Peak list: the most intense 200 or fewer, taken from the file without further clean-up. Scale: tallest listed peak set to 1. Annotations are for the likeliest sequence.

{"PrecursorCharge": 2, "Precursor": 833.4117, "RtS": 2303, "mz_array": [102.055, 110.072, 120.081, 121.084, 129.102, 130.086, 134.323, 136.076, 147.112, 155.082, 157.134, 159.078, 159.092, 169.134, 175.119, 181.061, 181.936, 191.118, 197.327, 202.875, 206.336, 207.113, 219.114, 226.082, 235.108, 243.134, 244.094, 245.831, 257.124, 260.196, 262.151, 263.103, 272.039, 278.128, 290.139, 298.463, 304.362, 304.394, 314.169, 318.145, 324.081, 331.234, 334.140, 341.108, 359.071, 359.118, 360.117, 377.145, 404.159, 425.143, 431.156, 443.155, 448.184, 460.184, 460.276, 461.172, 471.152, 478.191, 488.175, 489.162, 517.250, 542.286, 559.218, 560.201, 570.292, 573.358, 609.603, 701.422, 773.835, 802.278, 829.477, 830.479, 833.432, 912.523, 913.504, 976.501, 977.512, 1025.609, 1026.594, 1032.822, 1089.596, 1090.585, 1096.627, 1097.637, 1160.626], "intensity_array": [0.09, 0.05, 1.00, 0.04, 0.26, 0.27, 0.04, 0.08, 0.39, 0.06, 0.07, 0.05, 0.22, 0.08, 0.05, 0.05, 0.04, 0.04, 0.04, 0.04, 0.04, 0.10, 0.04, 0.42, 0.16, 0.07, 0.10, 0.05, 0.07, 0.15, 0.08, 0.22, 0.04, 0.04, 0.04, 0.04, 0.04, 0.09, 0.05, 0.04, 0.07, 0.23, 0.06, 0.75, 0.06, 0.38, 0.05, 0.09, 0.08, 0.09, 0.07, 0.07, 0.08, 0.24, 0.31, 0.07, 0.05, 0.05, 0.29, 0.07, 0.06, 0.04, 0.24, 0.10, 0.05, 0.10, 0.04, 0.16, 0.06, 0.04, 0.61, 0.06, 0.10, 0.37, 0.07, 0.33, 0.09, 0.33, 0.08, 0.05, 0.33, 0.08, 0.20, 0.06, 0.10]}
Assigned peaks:
147.112  y1 +K
260.196  y2 +L
331.234  y3 +A
460.276  y4 +E
573.358  y5 +I
701.422  y6 +Q
829.477  y8 +GA
976.501  y9 +M[+15.9949]
1089.596  y10 +L
1160.626  y11 +A
244.094  b2 +EN
359.118  b3 +D
129.102  y1-H2O
130.086  y1-NH3
226.082  b2-H2O
341.108  b3-H2O
488.175  b4-H2O
489.162  b4-NH3
559.218  b5-H2O
560.201  b5-NH3
102.055  a1
191.118  internal FA-CO
219.114  internal FA
235.108  internal DF-CO
243.134  internal IE
257.124  internal GAQ
263.103  internal DF
314.169  internal IEA
318.145  internal LM[+15.9949]G
334.140  internal DFA
377.145  internal NDF
404.159  internal M[+15.9949]GAQ
448.184  internal NDFA
120.081  imm. F
121.084  imm. F isotope
830.479  y8 isotope
977.512  y9 isotope
Sequence: ENDFALM[+15.9949]GAQIEALK - near certain, 99%
Elemental formula: C72H116N18O25S
Theoretical neutral mass: 1664.8080 Da
Error: +0.5 ppm
Bond coverage: 12 of 14
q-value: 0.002
Precursor neutral mass: 1664.809 Da
Stretches of unproven order: E1-N2, G8-A9

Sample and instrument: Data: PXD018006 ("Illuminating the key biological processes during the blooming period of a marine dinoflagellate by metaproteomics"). The analysed material came from Prorocentrum donghaiense. Metaproteomic comparison of field-collected cells of the bloom-forming marine dinoflagellate Prorocentrum donghaiense at non-bloom, mid-bloom and late-bloom stages, asking how high biomass growth is sustained under low CO2 and inorganic nutrients. The deposited runs appear to be high-pH fractions of peptide samples. Conditions of this sample: material: cells (field phytoplankton); setting: coastal sea, dinoflagellate bloom area; extract: tryptic peptides, high-pH reversed-phase fraction. The digestion used trypsin. The spectra come from Q Exactive HF, and fragmentation was by HCD.